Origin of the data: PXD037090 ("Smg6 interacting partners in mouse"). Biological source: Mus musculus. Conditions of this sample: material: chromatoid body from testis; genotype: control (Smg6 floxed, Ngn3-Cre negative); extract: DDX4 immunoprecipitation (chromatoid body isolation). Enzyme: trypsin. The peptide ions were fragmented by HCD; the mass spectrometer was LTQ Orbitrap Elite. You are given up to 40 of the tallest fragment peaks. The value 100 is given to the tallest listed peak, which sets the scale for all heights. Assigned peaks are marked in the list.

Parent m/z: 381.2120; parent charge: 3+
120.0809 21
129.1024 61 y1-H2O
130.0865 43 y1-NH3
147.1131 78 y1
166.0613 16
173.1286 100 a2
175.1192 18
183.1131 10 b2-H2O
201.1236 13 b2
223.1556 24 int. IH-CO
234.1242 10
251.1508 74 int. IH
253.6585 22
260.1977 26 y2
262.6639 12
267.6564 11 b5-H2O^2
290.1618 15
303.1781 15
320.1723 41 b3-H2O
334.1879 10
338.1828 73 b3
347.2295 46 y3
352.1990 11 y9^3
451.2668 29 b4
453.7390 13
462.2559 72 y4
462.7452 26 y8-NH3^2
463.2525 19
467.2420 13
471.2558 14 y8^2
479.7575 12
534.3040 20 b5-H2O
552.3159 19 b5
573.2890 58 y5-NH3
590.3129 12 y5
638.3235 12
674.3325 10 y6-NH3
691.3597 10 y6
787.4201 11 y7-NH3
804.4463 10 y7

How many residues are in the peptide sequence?
10 residues in total.

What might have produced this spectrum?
{"SIHLTQDSLK": "99%"}